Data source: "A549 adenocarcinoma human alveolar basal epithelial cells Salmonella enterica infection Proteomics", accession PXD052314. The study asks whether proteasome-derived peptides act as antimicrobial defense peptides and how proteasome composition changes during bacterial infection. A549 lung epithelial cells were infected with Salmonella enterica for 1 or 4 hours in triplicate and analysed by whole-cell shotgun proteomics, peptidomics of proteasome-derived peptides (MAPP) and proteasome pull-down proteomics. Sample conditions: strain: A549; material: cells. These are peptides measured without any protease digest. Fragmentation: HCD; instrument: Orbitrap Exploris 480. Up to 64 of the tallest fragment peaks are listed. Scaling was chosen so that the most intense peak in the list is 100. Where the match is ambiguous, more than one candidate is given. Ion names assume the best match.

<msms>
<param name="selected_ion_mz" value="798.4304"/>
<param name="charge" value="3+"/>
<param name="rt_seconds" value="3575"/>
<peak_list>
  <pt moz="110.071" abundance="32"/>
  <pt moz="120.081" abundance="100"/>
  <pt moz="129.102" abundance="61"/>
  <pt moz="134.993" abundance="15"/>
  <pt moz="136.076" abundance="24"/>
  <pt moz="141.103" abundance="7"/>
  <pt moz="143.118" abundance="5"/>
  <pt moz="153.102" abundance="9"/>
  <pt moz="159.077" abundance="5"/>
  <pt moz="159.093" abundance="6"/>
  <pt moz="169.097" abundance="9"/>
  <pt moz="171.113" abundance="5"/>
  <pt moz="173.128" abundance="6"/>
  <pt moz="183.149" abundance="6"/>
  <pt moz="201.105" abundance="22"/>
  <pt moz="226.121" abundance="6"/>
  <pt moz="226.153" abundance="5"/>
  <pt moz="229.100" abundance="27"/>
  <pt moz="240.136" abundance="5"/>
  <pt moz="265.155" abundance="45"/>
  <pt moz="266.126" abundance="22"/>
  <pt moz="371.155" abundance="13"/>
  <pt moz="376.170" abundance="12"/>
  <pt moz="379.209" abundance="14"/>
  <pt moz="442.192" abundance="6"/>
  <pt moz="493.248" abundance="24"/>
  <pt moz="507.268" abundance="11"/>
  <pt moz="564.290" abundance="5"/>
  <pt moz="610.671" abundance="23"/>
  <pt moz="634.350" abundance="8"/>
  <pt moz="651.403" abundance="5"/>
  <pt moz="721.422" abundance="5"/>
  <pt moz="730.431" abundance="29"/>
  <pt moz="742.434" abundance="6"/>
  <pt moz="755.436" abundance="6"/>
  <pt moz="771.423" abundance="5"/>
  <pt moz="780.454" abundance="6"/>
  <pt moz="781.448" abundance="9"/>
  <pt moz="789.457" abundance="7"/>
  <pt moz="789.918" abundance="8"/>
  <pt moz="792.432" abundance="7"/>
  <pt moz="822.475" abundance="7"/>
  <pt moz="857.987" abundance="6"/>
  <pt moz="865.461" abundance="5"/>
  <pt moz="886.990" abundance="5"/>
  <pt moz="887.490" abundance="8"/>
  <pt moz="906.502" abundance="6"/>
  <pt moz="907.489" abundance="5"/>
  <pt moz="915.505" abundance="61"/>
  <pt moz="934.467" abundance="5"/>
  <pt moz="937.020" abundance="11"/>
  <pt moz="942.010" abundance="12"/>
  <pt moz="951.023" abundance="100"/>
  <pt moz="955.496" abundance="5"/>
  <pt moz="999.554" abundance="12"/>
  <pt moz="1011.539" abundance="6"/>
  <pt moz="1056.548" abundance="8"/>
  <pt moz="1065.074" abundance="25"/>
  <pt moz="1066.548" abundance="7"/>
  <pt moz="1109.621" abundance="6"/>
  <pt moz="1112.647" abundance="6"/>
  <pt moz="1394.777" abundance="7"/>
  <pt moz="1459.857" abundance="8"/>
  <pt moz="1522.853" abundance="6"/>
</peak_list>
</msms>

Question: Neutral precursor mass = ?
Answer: The calculation (m/z − 1.00728) × 3 returns 2392.269 Da.

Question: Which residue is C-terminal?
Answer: Residue: valine (V).

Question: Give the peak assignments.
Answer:
265.155  y2
493.248  y4
886.990  y17++
266.126  b3
379.209  b4
507.268  b5
564.290  b6
651.403  b13++
1459.857  b15
730.431  b15++
822.475  b17++
857.987  b18++
915.505  b19++
951.023  b20++
999.554  b21++
1065.074  b22++
721.422  b15-H2O++
906.502  b19-H2O++
942.010  b20-H2O++
1056.548  b22-NH3++
792.432  precursor-H2O+++
141.103  internal AP-CO
159.077  internal SA
169.097  internal AP
201.105  internal PM-CO
229.100  internal PM
371.155  internal PSAD
376.170  internal PMF
442.192  internal PSADA
110.071  imm(H)
120.081  imm(F)
887.490  y17++ iso1

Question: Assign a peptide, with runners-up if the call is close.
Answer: GAHLQGGAKRVIISAPSADAPMFV
Confidence: 0.99